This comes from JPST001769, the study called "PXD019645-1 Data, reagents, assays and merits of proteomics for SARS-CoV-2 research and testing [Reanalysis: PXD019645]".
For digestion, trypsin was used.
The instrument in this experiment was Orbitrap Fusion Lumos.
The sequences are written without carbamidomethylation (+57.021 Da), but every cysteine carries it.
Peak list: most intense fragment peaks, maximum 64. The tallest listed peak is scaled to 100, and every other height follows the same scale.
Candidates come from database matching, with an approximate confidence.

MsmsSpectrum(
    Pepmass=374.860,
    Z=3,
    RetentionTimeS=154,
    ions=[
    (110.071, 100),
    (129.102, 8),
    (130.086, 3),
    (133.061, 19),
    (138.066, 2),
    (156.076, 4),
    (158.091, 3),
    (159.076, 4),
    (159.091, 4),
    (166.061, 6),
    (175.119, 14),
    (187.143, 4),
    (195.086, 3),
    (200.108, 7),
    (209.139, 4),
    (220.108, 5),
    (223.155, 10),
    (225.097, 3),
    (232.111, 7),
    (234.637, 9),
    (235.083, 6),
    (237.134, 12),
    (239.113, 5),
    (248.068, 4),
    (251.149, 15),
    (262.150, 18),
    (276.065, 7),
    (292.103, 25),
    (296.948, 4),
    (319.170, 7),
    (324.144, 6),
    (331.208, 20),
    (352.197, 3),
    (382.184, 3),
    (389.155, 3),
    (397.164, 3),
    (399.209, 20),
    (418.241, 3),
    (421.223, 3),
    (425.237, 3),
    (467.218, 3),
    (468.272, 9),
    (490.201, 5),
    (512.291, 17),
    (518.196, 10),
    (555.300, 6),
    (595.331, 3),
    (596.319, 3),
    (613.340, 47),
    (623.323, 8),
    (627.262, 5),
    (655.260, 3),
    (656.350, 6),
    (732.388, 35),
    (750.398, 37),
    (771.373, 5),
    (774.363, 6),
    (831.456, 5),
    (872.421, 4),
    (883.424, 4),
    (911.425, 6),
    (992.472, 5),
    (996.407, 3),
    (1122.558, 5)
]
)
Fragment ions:
110.071 → H immonium
331.208 → y3
251.149 → b2
175.119 → y1
223.155 → a2
234.637 → y4²⁺
656.350 → y6
555.300 → y5
1122.558 → parent
771.373 → y7
872.421 → y8
158.091 → y1-NH3
352.197 → b3
Best candidate: HLTDTSHGVR
Estimated probability: 0.99
Modifications: none
Formula: C46H75N17O16
Share of listed intensity explained: 32%
Bonds covered: 7 of 9
Residues whose order the peaks leave open: H1-L2, G8-V9